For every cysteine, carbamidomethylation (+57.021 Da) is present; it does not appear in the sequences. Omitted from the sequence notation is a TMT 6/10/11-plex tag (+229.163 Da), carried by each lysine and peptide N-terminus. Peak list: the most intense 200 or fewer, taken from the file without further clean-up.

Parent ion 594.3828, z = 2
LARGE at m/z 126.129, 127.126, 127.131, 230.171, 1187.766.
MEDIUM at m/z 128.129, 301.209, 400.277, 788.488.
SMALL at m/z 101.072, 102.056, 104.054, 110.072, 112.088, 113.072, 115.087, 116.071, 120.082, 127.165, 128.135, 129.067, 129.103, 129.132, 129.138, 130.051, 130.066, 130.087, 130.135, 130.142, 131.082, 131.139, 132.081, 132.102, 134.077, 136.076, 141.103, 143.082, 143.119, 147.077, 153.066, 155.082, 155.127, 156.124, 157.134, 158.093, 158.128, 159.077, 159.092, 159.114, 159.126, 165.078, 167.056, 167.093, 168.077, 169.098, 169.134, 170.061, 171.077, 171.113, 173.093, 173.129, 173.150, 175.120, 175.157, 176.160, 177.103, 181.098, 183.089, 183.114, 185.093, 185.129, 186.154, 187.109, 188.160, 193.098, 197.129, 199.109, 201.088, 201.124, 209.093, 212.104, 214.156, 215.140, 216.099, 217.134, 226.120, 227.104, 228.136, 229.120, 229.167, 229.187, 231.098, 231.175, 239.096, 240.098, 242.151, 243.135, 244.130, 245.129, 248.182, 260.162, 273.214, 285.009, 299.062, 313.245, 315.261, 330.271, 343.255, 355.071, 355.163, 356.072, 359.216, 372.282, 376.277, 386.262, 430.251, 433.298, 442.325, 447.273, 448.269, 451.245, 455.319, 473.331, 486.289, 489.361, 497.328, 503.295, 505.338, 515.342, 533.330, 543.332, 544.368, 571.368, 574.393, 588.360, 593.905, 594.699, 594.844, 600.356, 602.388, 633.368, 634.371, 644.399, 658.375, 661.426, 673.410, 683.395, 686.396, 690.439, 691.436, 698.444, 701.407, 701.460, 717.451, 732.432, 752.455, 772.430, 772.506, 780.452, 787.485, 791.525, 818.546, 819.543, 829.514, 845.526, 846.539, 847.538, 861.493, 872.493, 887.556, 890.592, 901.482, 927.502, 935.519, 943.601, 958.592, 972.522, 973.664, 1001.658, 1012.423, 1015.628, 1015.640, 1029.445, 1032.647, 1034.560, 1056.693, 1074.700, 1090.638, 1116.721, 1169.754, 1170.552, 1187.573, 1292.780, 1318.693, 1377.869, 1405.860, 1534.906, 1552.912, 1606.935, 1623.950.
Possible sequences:
  AVPFKPA - 98%
Modifications: only the fixed ones | Chemical formula: C52[13C]8H96N10[15N]2O12 | Theoretical neutral mass: 1186.7480 Da | Share of listed intensity explained: 70% | Bonds covered: 5 of 6 | Order not shown by the fragments: P6-A7
Annotation:
* 127.126 = reporter
* 126.129 = reporter
* 127.131 = reporter
* 230.171 = whole tag
* 1187.766 = precursor
* 128.129 = reporter
* 301.209 = b_1
* 400.277 = b_2
* 788.488 = y_5
* 1001.658 = b_5
* 128.135 = reporter
* 273.214 = a_1
* 602.388 = internal PFK
* 131.139 = reporter
* 129.132 = reporter
* 372.282 = a_2
* 130.135 = reporter
* 130.142 = reporter
* 973.664 = a_5
* 120.082 = F immonium
* 129.138 = reporter
* 187.109 = y_2
* 231.175 = whole tag isotope
* 544.368 = y_3
* 887.556 = y_6
* 644.399 = b_4
* 691.436 = y_4
* 701.460 = internal VPFK
* 497.328 = b_3
* 169.098 = y_2-H2O

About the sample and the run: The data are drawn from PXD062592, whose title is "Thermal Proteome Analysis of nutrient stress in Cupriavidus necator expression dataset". Sample source (organism): Cupriavidus necator H16. The proteins underwent trypsin digestion. For these measurements the instrument was Q Exactive. Multiply charged fragments may be listed at their singly charged m/z, since the data were charge-deconvoluted.